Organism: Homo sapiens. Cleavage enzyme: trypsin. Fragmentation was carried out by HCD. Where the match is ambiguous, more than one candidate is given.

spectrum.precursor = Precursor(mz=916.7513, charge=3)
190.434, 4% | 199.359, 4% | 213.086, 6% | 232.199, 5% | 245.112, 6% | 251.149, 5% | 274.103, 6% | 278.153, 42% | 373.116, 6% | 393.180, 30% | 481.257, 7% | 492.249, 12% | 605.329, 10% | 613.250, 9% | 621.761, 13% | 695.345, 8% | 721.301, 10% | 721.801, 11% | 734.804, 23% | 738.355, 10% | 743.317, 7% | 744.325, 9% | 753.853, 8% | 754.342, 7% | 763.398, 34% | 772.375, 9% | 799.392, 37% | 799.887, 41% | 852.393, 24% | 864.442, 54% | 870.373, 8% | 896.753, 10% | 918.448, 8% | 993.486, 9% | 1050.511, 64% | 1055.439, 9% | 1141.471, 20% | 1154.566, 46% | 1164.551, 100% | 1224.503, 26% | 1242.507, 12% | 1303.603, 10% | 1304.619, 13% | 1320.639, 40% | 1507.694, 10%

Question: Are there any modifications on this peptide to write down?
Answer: Yes, the peptide carries carbamylation on the N-terminus and carbamidomethylation on C8.

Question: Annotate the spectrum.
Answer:
m/z 1164.551: y11
m/z 1050.511: y10
m/z 864.442: y8
m/z 278.153: y2
m/z 1320.639: y13
m/z 763.398: y7
m/z 393.180: y3
m/z 1224.503: b10-H2O
m/z 852.393: b7
m/z 734.804: b12-NH3^2
m/z 1141.471: b9
m/z 621.761: b10^2
m/z 492.249: y4
m/z 1242.507: b10
m/z 605.329: y5
m/z 738.355: b6
m/z 1303.603: y13-NH3
m/z 993.486: y9
m/z 613.250: b10-NH3^2
m/z 753.853: y14^2
m/z 743.317: b12^2
m/z 481.257: b4

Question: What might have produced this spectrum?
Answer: [Carbamyl]-AKHTQENC[Carbamidomethyl]ETWGVNGETGTLVDMK
Confidence: very high, 99%

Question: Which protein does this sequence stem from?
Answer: T-complex protein 1 subunit gamma (CCT3, P49368), residues 468 to 491.